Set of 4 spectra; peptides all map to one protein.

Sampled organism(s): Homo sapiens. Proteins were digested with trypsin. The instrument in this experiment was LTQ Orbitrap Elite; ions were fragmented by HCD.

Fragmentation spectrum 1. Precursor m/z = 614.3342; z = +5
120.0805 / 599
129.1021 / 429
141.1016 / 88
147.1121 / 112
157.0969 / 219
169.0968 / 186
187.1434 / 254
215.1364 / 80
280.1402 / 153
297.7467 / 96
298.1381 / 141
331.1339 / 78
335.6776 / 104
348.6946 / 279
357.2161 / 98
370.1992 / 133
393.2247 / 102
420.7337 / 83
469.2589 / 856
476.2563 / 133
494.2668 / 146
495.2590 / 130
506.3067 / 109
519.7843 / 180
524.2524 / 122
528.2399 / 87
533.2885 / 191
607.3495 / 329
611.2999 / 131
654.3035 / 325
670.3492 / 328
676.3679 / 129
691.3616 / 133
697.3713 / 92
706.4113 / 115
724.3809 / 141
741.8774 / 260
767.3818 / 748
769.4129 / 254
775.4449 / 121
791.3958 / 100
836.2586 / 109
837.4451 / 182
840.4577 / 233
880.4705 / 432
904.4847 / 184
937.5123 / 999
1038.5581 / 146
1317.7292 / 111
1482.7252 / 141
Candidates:
1. [+43.0058]-LLSHC[+57.0215]LLVTLAAHLPAEFTPAVHASLDK [highly likely]
Ion assignments:
120.0805 / 599 (imm F)
129.1021 / 429 (a_1)
141.1016 / 88 (int(PA-CO))
147.1121 / 112 (y_1)
157.0969 / 219 (b_1)
169.0968 / 186 (int(PA))
187.1434 / 254 (n/a)
215.1364 / 80 (n/a)
280.1402 / 153 (int(AAH))
297.7467 / 96 (n/a)
298.1381 / 141 (int(PAE))
331.1339 / 78 (n/a)
335.6776 / 104 (y_6 2+)
348.6946 / 279 (n/a)
357.2161 / 98 (b_3)
370.1992 / 133 (n/a)
393.2247 / 102 (int(LAAH))
420.7337 / 83 (y_8 2+)
469.2589 / 856 (y_9 2+)
476.2563 / 133 (b_4-H2O)
494.2668 / 146 (b_4)
495.2590 / 130 (n/a)
506.3067 / 109 (n/a)
519.7843 / 180 (y_10 2+)
524.2524 / 122 (n/a)
528.2399 / 87 (n/a)
533.2885 / 191 (y_5)
607.3495 / 329 (n/a)
611.2999 / 131 (n/a)
654.3035 / 325 (b_5)
670.3492 / 328 (y_6)
676.3679 / 129 (n/a)
691.3616 / 133 (n/a)
697.3713 / 92 (n/a)
706.4113 / 115 (n/a)
724.3809 / 141 (n/a)
741.8774 / 260 (y_14 2+)
767.3818 / 748 (b_6)
769.4129 / 254 (y_7)
775.4449 / 121 (n/a)
791.3958 / 100 (n/a)
836.2586 / 109 (n/a)
837.4451 / 182 (n/a)
840.4577 / 233 (y_8)
880.4705 / 432 (b_7)
904.4847 / 184 (y_25 3+)
937.5123 / 999 (y_9)
1038.5581 / 146 (y_10)
1317.7292 / 111 (b_12-H2O)
1482.7252 / 141 (n/a)

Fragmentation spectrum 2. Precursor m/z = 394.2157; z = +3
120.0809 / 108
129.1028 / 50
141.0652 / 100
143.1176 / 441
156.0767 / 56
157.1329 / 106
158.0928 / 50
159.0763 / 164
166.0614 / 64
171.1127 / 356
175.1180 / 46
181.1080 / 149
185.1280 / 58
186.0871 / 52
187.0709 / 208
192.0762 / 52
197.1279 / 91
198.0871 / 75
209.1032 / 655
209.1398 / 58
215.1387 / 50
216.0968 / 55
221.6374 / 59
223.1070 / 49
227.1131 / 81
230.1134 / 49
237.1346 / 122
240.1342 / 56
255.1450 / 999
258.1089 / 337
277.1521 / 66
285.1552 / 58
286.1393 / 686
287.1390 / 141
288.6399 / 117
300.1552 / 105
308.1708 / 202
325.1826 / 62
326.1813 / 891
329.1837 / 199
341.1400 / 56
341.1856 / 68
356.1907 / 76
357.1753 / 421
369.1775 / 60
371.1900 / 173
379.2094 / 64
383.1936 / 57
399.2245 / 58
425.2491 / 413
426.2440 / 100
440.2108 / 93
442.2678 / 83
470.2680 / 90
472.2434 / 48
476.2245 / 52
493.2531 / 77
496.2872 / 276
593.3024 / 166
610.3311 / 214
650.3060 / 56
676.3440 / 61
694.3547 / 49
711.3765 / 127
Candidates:
1. VADALTNAVAHV [almost certain]
Ion assignments:
120.0809 / 108 (n/a)
129.1028 / 50 (n/a)
141.0652 / 100 (n/a)
143.1176 / 441 (a_2)
156.0767 / 56 (n/a)
157.1329 / 106 (int(AL-CO))
158.0928 / 50 (int(NA-CO))
159.0763 / 164 (int(AD-CO))
166.0614 / 64 (n/a)
171.1127 / 356 (b_2)
175.1180 / 46 (n/a)
181.1080 / 149 (int(AH-CO))
185.1280 / 58 (int(AL))
186.0871 / 52 (int(NA))
187.0709 / 208 (int(AD))
192.0762 / 52 (n/a)
197.1279 / 91 (int(LT-H2O))
198.0871 / 75 (int(TN-H2O))
209.1032 / 655 (int(AH))
209.1398 / 58 (n/a)
215.1387 / 50 (int(LT))
216.0968 / 55 (int(TN))
221.6374 / 59 (n/a)
223.1070 / 49 (n/a)
227.1131 / 81 (n/a)
230.1134 / 49 (n/a)
237.1346 / 122 (y_2-H2O)
240.1342 / 56 (n/a)
255.1450 / 999 (y_2)
258.1089 / 337 (int(ADA))
277.1521 / 66 (n/a)
285.1552 / 58 (int(NAV))
286.1393 / 686 (b_3)
287.1390 / 141 (n/a)
288.6399 / 117 (n/a)
300.1552 / 105 (int(DAL))
308.1708 / 202 (y_3-H2O)
325.1826 / 62 (n/a)
326.1813 / 891 (y_3)
329.1837 / 199 (a_4)
341.1400 / 56 (n/a)
341.1856 / 68 (n/a)
356.1907 / 76 (y_7 2+)
357.1753 / 421 (b_4)
369.1775 / 60 (n/a)
371.1900 / 173 (int(ADAL))
379.2094 / 64 (int(AVAH))
383.1936 / 57 (n/a)
399.2245 / 58 (n/a)
425.2491 / 413 (y_4)
426.2440 / 100 (n/a)
440.2108 / 93 (n/a)
442.2678 / 83 (n/a)
470.2680 / 90 (n/a)
472.2434 / 48 (n/a)
476.2245 / 52 (n/a)
493.2531 / 77 (n/a)
496.2872 / 276 (y_5)
593.3024 / 166 (y_6-NH3)
610.3311 / 214 (y_6)
650.3060 / 56 (n/a)
676.3440 / 61 (n/a)
694.3547 / 49 (y_7-NH3)
711.3765 / 127 (y_7)

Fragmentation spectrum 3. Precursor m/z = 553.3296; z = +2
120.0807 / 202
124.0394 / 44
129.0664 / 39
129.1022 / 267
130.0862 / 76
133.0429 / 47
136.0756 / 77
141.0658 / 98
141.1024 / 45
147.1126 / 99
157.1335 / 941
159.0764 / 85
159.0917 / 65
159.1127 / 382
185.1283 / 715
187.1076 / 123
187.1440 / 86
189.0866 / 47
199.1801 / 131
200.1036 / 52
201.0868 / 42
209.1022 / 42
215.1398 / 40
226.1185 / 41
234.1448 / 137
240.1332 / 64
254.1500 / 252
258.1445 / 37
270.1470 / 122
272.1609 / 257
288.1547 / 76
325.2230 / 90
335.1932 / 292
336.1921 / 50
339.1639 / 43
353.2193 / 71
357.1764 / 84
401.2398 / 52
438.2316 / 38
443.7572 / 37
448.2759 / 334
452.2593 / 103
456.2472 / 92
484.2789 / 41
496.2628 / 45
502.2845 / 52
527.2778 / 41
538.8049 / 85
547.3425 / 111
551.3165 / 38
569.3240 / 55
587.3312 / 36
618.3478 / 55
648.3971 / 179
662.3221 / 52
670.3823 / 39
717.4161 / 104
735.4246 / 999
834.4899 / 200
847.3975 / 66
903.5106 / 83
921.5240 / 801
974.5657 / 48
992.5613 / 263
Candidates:
1. LASVSTVLTSK [almost certain]
Ion assignments:
120.0807 / 202 (n/a)
124.0394 / 44 (n/a)
129.0664 / 39 (n/a)
129.1022 / 267 (y_1-H2O)
130.0862 / 76 (y_1-NH3)
133.0429 / 47 (n/a)
136.0756 / 77 (n/a)
141.0658 / 98 (int(AS-H2O))
141.1024 / 45 (n/a)
147.1126 / 99 (y_1)
157.1335 / 941 (a_2)
159.0764 / 85 (int(AS))
159.0917 / 65 (n/a)
159.1127 / 382 (int(SV-CO))
185.1283 / 715 (b_2)
187.1076 / 123 (int(SV))
187.1440 / 86 (int(LT-CO))
189.0866 / 47 (int(ST))
199.1801 / 131 (n/a)
200.1036 / 52 (n/a)
201.0868 / 42 (n/a)
209.1022 / 42 (n/a)
215.1398 / 40 (int(LT))
226.1185 / 41 (n/a)
234.1448 / 137 (y_2)
240.1332 / 64 (int(ASV-H2O))
254.1500 / 252 (b_3-H2O)
258.1445 / 37 (int(ASV))
270.1470 / 122 (int(VST-H2O))
272.1609 / 257 (b_3)
288.1547 / 76 (int(VST))
325.2230 / 90 (n/a)
335.1932 / 292 (y_3)
336.1921 / 50 (n/a)
339.1639 / 43 (n/a)
353.2193 / 71 (b_4-H2O)
357.1764 / 84 (n/a)
401.2398 / 52 (int(STVL))
438.2316 / 38 (n/a)
443.7572 / 37 (n/a)
448.2759 / 334 (y_4)
452.2593 / 103 (y_9-H2O 2+)
456.2472 / 92 (n/a)
484.2789 / 41 (n/a)
496.2628 / 45 (n/a)
502.2845 / 52 (n/a)
527.2778 / 41 (n/a)
538.8049 / 85 (n/a)
547.3425 / 111 (y_5)
551.3165 / 38 (n/a)
569.3240 / 55 (n/a)
587.3312 / 36 (n/a)
618.3478 / 55 (n/a)
648.3971 / 179 (y_6)
662.3221 / 52 (n/a)
670.3823 / 39 (n/a)
717.4161 / 104 (y_7-H2O)
735.4246 / 999 (y_7)
834.4899 / 200 (y_8)
847.3975 / 66 (n/a)
903.5106 / 83 (y_9-H2O)
921.5240 / 801 (y_9)
974.5657 / 48 (n/a)
992.5613 / 263 (y_10)

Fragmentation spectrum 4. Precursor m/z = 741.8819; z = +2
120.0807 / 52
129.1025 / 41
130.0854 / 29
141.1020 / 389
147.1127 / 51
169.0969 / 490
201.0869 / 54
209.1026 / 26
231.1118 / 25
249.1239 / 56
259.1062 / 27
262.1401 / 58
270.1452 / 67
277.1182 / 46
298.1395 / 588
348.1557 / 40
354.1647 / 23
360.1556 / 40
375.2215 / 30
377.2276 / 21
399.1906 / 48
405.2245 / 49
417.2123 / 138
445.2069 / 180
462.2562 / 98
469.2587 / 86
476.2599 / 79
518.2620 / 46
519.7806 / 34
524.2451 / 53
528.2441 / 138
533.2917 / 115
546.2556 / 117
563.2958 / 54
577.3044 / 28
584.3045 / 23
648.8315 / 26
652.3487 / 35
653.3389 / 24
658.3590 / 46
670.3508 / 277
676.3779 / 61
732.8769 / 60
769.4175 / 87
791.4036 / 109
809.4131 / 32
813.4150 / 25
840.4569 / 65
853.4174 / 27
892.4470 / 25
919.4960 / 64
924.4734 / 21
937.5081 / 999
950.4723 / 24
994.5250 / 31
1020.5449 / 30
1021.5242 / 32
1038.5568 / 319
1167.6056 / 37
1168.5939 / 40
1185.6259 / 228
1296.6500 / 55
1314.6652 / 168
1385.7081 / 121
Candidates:
1. PAEFTPAVHASLDK [almost certain]
Ion assignments:
120.0807 / 52 (imm F)
129.1025 / 41 (y_1-H2O)
130.0854 / 29 (y_1-NH3)
141.1020 / 389 (a_2)
147.1127 / 51 (y_1)
169.0969 / 490 (b_2)
201.0869 / 54 (int(AE))
209.1026 / 26 (int(HA))
231.1118 / 25 (int(FT-H2O))
249.1239 / 56 (int(FT))
259.1062 / 27 (int(EF-H2O))
262.1401 / 58 (y_2)
270.1452 / 67 (a_3)
277.1182 / 46 (int(EF))
298.1395 / 588 (b_3)
348.1557 / 40 (int(AEF))
354.1647 / 23 (n/a)
360.1556 / 40 (n/a)
375.2215 / 30 (y_3)
377.2276 / 21 (n/a)
399.1906 / 48 (n/a)
405.2245 / 49 (int(PAVH))
417.2123 / 138 (a_4)
445.2069 / 180 (b_4)
462.2562 / 98 (y_4)
469.2587 / 86 (y_9 2+)
476.2599 / 79 (int(PAVHA))
518.2620 / 46 (a_5)
519.7806 / 34 (y_10 2+)
524.2451 / 53 (n/a)
528.2441 / 138 (b_5-H2O)
533.2917 / 115 (y_5)
546.2556 / 117 (b_5)
563.2958 / 54 (int(PAVHAS))
577.3044 / 28 (n/a)
584.3045 / 23 (n/a)
648.8315 / 26 (y_12-H2O 2+)
652.3487 / 35 (n/a)
653.3389 / 24 (n/a)
658.3590 / 46 (n/a)
670.3508 / 277 (y_6)
676.3779 / 61 (n/a)
732.8769 / 60 (parent-H2O 2+)
769.4175 / 87 (y_7)
791.4036 / 109 (n/a)
809.4131 / 32 (n/a)
813.4150 / 25 (b_8)
840.4569 / 65 (y_8)
853.4174 / 27 (n/a)
892.4470 / 25 (n/a)
919.4960 / 64 (y_9-H2O)
924.4734 / 21 (n/a)
937.5081 / 999 (y_9)
950.4723 / 24 (b_9)
994.5250 / 31 (n/a)
1020.5449 / 30 (y_10-H2O)
1021.5242 / 32 (n/a)
1038.5568 / 319 (y_10)
1167.6056 / 37 (y_11-H2O)
1168.5939 / 40 (y_11-NH3)
1185.6259 / 228 (y_11)
1296.6500 / 55 (y_12-H2O)
1314.6652 / 168 (y_12)
1385.7081 / 121 (y_13)

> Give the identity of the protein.
Hemoglobin subunit alpha (HBA1, P69905).

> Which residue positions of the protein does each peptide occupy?
VADALTNAVAHV (63-74), LLSHCLLVTLAAHLPAEFTPAVHASLDK (101-128), PAEFTPAVHASLDK (115-128), LASVSTVLTSK (130-140).

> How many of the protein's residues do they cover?
51 out of 142 residues (36%).